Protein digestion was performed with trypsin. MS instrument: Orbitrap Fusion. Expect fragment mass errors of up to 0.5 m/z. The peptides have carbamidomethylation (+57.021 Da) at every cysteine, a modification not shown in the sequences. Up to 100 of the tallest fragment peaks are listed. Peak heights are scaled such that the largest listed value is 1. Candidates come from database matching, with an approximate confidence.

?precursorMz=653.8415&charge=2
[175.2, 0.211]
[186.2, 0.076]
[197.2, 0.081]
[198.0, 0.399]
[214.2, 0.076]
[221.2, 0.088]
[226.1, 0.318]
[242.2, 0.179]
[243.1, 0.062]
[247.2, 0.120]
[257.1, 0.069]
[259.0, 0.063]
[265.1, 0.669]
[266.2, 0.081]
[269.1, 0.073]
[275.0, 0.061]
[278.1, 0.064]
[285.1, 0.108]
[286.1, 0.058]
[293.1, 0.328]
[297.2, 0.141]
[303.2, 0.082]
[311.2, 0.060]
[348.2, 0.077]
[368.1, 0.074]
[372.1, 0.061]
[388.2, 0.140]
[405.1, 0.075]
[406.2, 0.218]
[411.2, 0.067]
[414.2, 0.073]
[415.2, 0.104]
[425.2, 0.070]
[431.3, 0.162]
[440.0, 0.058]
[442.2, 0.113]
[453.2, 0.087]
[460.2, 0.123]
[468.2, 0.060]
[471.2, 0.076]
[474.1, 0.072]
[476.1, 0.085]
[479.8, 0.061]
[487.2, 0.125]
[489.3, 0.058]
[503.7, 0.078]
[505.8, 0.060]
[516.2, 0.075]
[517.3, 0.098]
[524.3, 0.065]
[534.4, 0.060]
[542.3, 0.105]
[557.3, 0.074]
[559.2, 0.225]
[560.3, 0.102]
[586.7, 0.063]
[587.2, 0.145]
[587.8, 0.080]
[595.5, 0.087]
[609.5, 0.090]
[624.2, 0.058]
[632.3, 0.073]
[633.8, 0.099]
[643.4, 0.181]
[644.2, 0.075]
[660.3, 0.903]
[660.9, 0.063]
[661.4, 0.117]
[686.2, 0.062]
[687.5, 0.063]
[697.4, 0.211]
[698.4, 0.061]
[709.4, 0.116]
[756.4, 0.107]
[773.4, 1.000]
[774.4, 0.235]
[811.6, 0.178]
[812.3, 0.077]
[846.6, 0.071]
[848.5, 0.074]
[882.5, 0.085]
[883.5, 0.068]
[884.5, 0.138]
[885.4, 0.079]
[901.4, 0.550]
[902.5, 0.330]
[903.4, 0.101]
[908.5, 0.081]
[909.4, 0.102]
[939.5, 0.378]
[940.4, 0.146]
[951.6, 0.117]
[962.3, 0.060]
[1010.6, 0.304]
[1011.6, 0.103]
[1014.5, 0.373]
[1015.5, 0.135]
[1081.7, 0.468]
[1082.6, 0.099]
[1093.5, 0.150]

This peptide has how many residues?
10 residues.

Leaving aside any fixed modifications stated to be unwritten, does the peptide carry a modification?
The answer is no.

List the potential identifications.
EYLQITQQQR (99%)

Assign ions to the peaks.
  773.4 y6
  660.3 y5
  265.1 a2
  901.4 y7
  1014.5 y8
  902.5 y7 isotope
  293.1 b2
  774.4 y6 isotope
  559.2 y4
  406.2 b3
  175.2 y1
  643.4 y5-NH3
  431.3 y3
  388.2 b3-H2O
  884.5 y7-NH3
  1015.5 y8 isotope
  285.1 y2-H2O
  756.4 y6-NH3
  542.3 y4-NH3
  560.3 y4 isotope
  517.3 b4-NH3
  303.2 y2
  885.4 y7-NH3 isotope
  516.2 b4-H2O
  644.2 y5-NH3 isotope
  848.5 a7
  414.2 y3-NH3
  275.0 b2-H2O

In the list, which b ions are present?
b2 and b3.

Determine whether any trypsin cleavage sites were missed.
Count: 0.